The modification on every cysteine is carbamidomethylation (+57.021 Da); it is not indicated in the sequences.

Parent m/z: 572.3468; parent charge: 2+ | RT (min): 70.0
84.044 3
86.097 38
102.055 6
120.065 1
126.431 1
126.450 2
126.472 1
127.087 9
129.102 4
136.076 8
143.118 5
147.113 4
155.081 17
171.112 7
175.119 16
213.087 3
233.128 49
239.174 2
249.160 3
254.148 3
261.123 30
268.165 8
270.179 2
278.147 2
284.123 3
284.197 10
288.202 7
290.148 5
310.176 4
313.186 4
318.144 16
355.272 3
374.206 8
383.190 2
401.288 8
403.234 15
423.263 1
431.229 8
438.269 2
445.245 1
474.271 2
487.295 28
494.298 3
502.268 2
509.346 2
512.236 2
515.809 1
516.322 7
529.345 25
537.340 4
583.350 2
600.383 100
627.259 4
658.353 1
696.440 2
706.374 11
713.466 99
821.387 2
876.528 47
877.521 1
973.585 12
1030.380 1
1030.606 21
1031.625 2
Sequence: LGPYLAQLLR
Probability: 99%
Modifications: none; Calculated monoisotopic mass: 1142.6812 Da; Precursor mass error: -1.9 ppm; Intensity explained: 85%; Bond coverage: 9 of 9; Organism: Sordaria macrospora; Residues whose order the peaks leave open: none
Assignments: immonium Q-17 at 84.044, immonium L/I at 86.097, int. GP-28 at 127.087, immonium Y at 136.076, a2 at 143.118, int. GP at 155.081, b2 at 171.112, y1 at 175.119, int. PY-28 at 233.128, int. PY at 261.123, b3 at 268.165, y2 at 288.202, int. LAQ at 313.186, int. GPY at 318.144, int. PYL at 374.206, y3 at 401.288, a4 at 403.234, b4 at 431.229, int. PYLA at 445.245, y8^2 at 487.295, y9^2 at 515.809, y4 at 529.345, y5-17 at 583.350, y5 at 600.383, y6-17 at 696.440, y6 at 713.466, y7 at 876.528, y8 at 973.585, y9 at 1030.606
Probably mixed in: LGLVPGVEEDPDALYK (3+), giving y1 at 147.113, b3 at 284.197, y2 at 310.176, y3 at 423.263, y4 at 494.298, b6 at 537.340, y6 at 706.374

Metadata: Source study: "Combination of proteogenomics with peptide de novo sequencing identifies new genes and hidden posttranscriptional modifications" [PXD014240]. Sampled organism(s): Sordaria macrospora. Conditions of this sample: strain: R19027 (wild type); genotype: wild type; genome: PRJNA391581; material: mycelium; time: 7 days; medium: BMM liquid medium; method: trypsin digestion, pH 8. The peptides result from digestion with trypsin.